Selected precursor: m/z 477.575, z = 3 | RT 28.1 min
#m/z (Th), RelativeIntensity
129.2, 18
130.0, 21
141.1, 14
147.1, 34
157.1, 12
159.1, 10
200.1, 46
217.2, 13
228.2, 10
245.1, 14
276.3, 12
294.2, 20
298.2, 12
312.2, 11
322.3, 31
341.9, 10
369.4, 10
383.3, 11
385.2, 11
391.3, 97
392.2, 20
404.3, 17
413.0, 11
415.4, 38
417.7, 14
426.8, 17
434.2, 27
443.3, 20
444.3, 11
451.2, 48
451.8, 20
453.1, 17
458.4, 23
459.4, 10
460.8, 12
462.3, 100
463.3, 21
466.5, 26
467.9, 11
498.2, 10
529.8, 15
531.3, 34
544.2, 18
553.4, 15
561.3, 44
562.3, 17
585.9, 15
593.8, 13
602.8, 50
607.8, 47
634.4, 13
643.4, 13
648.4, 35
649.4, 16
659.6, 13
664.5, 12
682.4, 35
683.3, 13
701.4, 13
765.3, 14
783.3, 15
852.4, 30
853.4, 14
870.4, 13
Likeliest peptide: ALHMGGDTSVAPFK (0.99)
Calculated mass: 1429.7024 Da
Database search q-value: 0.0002
Source protein: Glucanase (Ccel_0732, B8I7V4)
Protein positions: 400-413
Precursor neutral mass: 1429.703 Da
Order taken from the database: A1-H3, M4-D7
Fragment assignments: 147.1 y1; 294.2 y2; 391.3 y3; 462.3 y4; 561.3 y5; 648.4 y6; 322.3 b3; 682.4 b7; 341.9 b7++; 783.3 b8; 870.4 b9; 765.3 b8-H2O; 383.3 b8-H2O++; 852.4 b9-H2O; 157.1 a2; 463.3 y4 iso1; 562.3 y5 iso1; 649.4 y6 iso1; 683.3 b7 iso1; 853.4 b9-H2O iso1

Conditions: Sample details: organism: Ruminiclostridium cellulolyticum + Desulfovibrio vulgaris + Methanospirillum hungatei + Methanosaeta concilii; strain: H10 + Hildenborough + JF-1 + GP6; material: cells (quad-culture cell pellet); medium: modified VM medium with 10 g/L cellulose. Digestion protease: trypsin. Recorded with HCD fragmentation (instrument: LTQ Orbitrap Elite). Expect fragment mass errors of up to 0.5 m/z.